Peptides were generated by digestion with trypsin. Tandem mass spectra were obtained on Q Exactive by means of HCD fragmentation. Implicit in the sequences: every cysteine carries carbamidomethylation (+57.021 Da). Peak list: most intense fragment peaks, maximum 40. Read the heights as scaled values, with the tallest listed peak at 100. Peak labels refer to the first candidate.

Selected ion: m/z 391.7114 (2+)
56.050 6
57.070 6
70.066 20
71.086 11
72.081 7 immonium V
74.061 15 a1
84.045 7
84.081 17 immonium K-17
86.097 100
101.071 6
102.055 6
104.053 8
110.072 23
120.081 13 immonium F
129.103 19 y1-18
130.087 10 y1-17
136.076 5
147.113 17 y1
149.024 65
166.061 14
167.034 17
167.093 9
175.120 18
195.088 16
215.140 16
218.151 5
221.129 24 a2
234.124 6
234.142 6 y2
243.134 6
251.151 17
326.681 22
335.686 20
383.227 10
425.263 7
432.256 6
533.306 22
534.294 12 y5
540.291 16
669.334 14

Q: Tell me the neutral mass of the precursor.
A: 781.408 Da, which is the difference m/z − 1.00728 multiplied by 2.

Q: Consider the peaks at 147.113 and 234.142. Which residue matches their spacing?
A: A gap of 87.029 fits serine (S), residue mass 87.032.

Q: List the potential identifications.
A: TFNSVSK 98%

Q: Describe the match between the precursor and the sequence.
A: The error is +14.3 ppm relative to the theoretical m/z of 391.7058.

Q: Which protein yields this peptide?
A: Gamma-aminobutyric acid receptor subunit alpha-1 (Gabra1, P62812), residues 411 to 417 (other genes whose proteins hold it: 2).

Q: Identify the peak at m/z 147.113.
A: Assignment for m/z 147.113: y1, i.e. the last residue (K), charge 1+.

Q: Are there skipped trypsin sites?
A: No missed cleavages.